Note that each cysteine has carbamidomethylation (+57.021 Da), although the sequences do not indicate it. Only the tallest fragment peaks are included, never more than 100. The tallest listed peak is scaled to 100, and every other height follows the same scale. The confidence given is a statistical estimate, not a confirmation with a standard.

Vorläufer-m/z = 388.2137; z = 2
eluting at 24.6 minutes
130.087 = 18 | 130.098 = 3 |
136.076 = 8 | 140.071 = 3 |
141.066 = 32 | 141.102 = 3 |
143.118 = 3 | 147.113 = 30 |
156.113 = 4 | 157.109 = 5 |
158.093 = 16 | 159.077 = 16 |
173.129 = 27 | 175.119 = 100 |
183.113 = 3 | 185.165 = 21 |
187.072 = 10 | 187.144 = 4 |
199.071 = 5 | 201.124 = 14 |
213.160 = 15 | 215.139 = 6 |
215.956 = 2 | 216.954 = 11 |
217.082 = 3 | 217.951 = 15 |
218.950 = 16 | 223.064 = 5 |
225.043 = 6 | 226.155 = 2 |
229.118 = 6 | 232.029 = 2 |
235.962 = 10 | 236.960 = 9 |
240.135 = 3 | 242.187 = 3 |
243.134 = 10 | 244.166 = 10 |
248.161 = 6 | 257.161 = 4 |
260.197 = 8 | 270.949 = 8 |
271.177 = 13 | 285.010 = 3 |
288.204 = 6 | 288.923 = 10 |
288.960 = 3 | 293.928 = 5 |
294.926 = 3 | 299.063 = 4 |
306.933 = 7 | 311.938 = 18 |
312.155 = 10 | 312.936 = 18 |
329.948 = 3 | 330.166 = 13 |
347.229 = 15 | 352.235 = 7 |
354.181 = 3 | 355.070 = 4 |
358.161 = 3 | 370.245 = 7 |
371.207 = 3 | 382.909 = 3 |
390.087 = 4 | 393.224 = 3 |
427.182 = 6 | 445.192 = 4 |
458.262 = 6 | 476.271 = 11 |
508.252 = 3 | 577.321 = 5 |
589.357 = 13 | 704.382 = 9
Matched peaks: [(147.113, "y1+"), (260.197, "y2+"), (347.229, "y3+"), (476.271, "y4+"), (589.357, "y5+"), (704.382, "y6+"), (187.072, "b2+"), (130.087, "y1-NH3+"), (242.187, "y2-H2O+"), (458.262, "y4-H2O+"), (159.077, "a2+")]
Proposed sequence: ADLESIK
Match confidence: 0.99
Precursor mass error: +0.7 ppm
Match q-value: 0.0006
Protein match: Myocilin (MYOC, F6QKR7)
Neutral mass: 774.413 Da
Stretches of unproven order: none

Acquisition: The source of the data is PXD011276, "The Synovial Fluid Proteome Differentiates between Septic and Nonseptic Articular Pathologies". The sample was taken from Equus caballus. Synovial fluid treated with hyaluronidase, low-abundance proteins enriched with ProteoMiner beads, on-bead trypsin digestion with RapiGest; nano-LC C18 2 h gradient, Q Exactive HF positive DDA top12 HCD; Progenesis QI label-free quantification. Recorded for this sample: material: synovial fluid; health: osteochondrosis; extract: ProteoMiner low-abundance protein enrichment, on-bead tryptic digest. Enzyme: trypsin.